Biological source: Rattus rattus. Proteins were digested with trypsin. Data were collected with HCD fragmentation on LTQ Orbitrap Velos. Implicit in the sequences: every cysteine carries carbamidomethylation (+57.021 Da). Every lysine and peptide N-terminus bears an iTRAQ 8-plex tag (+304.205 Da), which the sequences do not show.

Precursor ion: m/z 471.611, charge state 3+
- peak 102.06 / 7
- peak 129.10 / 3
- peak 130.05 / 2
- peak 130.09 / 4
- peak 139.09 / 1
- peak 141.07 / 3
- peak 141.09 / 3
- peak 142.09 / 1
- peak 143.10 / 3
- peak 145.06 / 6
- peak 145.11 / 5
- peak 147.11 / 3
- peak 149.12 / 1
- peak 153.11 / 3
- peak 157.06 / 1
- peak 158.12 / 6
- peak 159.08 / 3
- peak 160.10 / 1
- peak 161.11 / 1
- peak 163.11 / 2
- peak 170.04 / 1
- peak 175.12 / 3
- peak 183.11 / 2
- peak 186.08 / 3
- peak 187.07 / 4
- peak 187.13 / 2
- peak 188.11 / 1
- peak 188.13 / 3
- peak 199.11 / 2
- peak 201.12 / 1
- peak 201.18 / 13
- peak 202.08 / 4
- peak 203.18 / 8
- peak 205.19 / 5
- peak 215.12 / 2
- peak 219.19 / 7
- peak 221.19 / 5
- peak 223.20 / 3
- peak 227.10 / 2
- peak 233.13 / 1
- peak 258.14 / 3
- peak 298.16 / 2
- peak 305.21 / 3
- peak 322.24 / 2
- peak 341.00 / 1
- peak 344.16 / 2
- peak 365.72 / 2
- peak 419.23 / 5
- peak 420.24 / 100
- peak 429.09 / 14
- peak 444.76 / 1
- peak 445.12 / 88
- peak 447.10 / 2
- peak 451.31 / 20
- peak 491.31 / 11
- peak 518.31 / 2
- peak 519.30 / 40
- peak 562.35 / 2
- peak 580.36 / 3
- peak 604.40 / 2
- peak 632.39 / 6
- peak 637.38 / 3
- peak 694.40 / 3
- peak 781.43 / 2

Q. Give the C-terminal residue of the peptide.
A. Lysine, i.e. K.

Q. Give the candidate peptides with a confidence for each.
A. DVLSGGEK
Conf.: high, 99%

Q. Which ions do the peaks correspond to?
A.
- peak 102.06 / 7 Imm-E
- peak 129.10 / 3 ?
- peak 130.05 / 2 ?
- peak 130.09 / 4 ?
- peak 139.09 / 1 ?
- peak 141.07 / 3 ?
- peak 141.09 / 3 ?
- peak 142.09 / 1 ?
- peak 143.10 / 3 ?
- peak 145.06 / 6 internal-SG
- peak 145.11 / 5 ?
- peak 147.11 / 3 ?
- peak 149.12 / 1 ?
- peak 153.11 / 3 ?
- peak 157.06 / 1 ?
- peak 158.12 / 6 ?
- peak 159.08 / 3 internal-GE-28
- peak 160.10 / 1 ?
- peak 161.11 / 1 ?
- peak 163.11 / 2 ?
- peak 170.04 / 1 ?
- peak 175.12 / 3 ?
- peak 183.11 / 2 internal-LS-18
- peak 186.08 / 3 ?
- peak 187.07 / 4 internal-GE
- peak 187.13 / 2 ?
- peak 188.11 / 1 ?
- peak 188.13 / 3 ?
- peak 199.11 / 2 ?
- peak 201.12 / 1 internal-LS
- peak 201.18 / 13 ?
- peak 202.08 / 4 internal-SGG
- peak 203.18 / 8 ?
- peak 205.19 / 5 ?
- peak 215.12 / 2 ?
- peak 219.19 / 7 ?
- peak 221.19 / 5 ?
- peak 223.20 / 3 ?
- peak 227.10 / 2 ?
- peak 233.13 / 1 ?
- peak 258.14 / 3 internal-LSG
- peak 298.16 / 2 ?
- peak 305.21 / 3 whole tag
- peak 322.24 / 2 ?
- peak 341.00 / 1 ?
- peak 344.16 / 2 ?
- peak 365.72 / 2 ?
- peak 419.23 / 5 ?
- peak 420.24 / 100 b1
- peak 429.09 / 14 ?
- peak 444.76 / 1 ?
- peak 445.12 / 88 ?
- peak 447.10 / 2 ?
- peak 451.31 / 20 y1
- peak 491.31 / 11 a2
- peak 518.31 / 2 ?
- peak 519.30 / 40 b2
- peak 562.35 / 2 y2-18
- peak 580.36 / 3 y2
- peak 604.40 / 2 a3
- peak 632.39 / 6 b3
- peak 637.38 / 3 y3
- peak 694.40 / 3 y4
- peak 781.43 / 2 y5

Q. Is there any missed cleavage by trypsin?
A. No site was missed.

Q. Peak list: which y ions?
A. y1, y2, y3, y4 and y5.

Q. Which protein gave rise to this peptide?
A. ATP-binding cassette sub-family D member 1 (Abcd1, D3ZHR2, Rattus norvegicus), residues 604 to 611 (other genes whose proteins hold it: 2).